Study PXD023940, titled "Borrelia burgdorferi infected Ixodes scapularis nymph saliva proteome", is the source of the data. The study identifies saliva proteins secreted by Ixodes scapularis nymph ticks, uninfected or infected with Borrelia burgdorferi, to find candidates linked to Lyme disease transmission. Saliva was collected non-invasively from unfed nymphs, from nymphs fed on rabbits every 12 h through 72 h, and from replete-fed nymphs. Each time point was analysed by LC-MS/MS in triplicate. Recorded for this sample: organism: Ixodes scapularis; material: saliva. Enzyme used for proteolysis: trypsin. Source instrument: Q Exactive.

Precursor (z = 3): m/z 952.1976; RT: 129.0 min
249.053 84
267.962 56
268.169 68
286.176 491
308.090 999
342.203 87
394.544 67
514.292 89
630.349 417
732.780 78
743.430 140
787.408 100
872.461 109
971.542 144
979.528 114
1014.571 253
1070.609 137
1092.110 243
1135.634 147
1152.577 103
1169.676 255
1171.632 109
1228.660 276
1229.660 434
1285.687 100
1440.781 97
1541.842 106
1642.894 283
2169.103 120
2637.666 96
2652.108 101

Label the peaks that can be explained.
{"b3-H2O": 268.169, "b3": 286.176, "internal-LLD": 342.203, "b5": 514.292, "y5": 630.349, "y6": 743.430, "y8": 971.542, "y9": 1070.609, "y21(2+)": 1092.110, "y22(2+)": 1135.634, "y10": 1169.676, "y24(2+)": 1228.660, "y13": 1440.781, "y14": 1541.842, "y15": 1642.894}

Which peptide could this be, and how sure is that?
1. TALLDASGVASLLTTAEAVVVELPKEEK | 99%

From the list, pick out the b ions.
b3 and b5.

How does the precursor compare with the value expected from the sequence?
The m/z calculates to 952.1935, so the error is +4.3 ppm.